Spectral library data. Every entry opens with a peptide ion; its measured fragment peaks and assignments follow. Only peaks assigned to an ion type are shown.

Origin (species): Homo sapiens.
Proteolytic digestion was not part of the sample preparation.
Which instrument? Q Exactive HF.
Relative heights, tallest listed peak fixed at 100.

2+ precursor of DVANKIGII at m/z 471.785
72.081 10 Imm-V
84.081 5 Imm-K-17
86.097 34 Imm-L/I
88.040 3 a1
132.102 20 y1
187.108 100 a2
215.103 21 b2
314.182 6 ANK internal
412.292 4 KIGI internal
427.266 15 ANKI internal
543.384 4 y5
657.426 5 y6
698.381 4 b7
728.465 20 y7
Match confidence: firm, 99%

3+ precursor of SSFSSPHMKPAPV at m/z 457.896
110.072 4 Imm-H
120.081 74 Imm-F
147.076 61 a2
175.071 24 b2
207.113 34 SF-28 internal
215.139 100 y2
217.097 5 SF-18 internal
235.107 5 SF internal
235.119 13 PH internal
304.129 6 b3-18
383.230 6 y4
431.188 5 b8(2+)
494.255 5 PHMK internal
642.364 8 y6
662.343 20 PHMKPA internal
779.425 36 y7
876.470 74 y8
963.508 10 y9
1050.536 60 y10
1197.606 63 y11
Match confidence: firm, 99%

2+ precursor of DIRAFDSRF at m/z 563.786
86.097 4 Imm-L/I
120.081 2 Imm-F
166.086 1 y1
201.123 4 a2
229.118 1 b2
305.161 1 y2-17
385.219 1 b3
409.219 26 y3
603.325 10 b5
718.351 26 b6
742.349 4 y6
881.423 3 y7-17
898.451 2 y7
961.484 2 b8
1011.535 55 y8
1126.562 100 precursor
Match confidence: firm, 99%

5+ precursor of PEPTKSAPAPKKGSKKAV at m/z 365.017
131.082 16 SA-28 internal
141.103 11 AP-28 internal
159.077 9 SA internal
169.098 10 AP internal
171.113 7 y2-18
199.108 40 a2
226.155 14 PK internal
227.103 39 b2
361.616 7 precursor-17(5+)
401.251 5 KKGS internal
404.714 5 b8(2+)
425.205 5 b4
485.271 8 PTKSA internal
589.370 7 y6
693.355 16 b7-18
711.370 51 b7
717.462 16 y7
845.554 17 y8
924.599 14 y9-18
942.610 100 y9
1013.645 24 y10
1110.700 91 y11
1703.983 9 b17
1821.055 47 precursor
Match confidence: firm, 99%